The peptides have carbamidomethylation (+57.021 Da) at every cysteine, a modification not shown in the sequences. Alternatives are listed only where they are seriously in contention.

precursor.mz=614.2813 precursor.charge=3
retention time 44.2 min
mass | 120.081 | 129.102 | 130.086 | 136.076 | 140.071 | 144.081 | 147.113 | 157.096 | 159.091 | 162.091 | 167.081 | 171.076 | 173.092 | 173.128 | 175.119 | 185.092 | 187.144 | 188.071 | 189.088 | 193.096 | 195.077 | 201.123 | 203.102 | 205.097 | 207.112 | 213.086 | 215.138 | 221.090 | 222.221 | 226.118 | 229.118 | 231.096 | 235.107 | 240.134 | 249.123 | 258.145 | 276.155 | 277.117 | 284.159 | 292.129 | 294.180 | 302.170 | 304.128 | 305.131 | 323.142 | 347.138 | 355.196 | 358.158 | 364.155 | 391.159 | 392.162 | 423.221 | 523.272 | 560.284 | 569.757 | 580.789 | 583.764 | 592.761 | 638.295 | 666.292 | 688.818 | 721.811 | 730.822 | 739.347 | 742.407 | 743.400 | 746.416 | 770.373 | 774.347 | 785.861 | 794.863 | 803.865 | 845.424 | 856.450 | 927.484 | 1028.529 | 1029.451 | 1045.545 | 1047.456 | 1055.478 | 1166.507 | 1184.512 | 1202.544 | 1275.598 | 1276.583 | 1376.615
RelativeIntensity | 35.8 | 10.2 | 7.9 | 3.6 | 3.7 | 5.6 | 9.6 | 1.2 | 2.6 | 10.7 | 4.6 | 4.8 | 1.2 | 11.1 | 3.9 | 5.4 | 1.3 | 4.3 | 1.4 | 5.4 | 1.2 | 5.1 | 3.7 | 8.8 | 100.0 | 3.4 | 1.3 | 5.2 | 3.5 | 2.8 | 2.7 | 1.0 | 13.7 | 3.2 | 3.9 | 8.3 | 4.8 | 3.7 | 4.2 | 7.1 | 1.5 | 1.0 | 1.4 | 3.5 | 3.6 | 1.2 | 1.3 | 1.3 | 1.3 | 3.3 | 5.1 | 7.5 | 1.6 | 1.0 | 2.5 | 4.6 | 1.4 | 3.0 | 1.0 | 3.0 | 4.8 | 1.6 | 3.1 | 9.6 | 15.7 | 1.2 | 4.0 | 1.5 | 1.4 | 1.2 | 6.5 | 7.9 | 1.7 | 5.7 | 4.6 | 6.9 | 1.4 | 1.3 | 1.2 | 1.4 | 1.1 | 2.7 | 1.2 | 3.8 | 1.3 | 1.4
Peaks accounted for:
207.112 a2
120.081 immonium F
235.107 b2
173.128 internal-SL-CO
129.102 y1-H2O
147.113 y1
739.347 y12²⁺
258.145 y2-H2O
130.086 y1-NH3
803.865 y13²⁺
423.221 y3
1028.529 y8-NH3
794.863 y13-H2O²⁺
185.092 internal-TT-H2O
201.123 internal-SL
688.818 y11²⁺
276.155 y2
580.789 y9²⁺
249.123 internal-FE-CO
1275.598 y10
277.117 internal-FE
203.102 internal-TT
213.086 internal-ET-H2O
730.822 y12-NH3²⁺
845.424 y6
523.272 y8²⁺
774.347 b13-H2O²⁺
364.155 b3
1045.545 y8
231.096 internal-ET
638.295 y10²⁺
560.284 y4
First choice: SFETTDDSLREHFEK
Confidence in the match: almost certain
Elemental formula: C79H117N21O30 | Theoretical neutral mass: 1839.8275 Da | Matched intensity: 63% | Backbone bonds with an ion: 11 of 14 | Measured neutral mass: 1839.822 Da | Order taken from the database: S1-F2, S8-L9, R10-E11

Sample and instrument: organism=Mus musculus. The sample: material: male germ cells; time: round spermatids; fraction: fraction 1. The digest was prepared with trypsin. Instrument used: Q Exactive HF. Fragmentation used: HCD.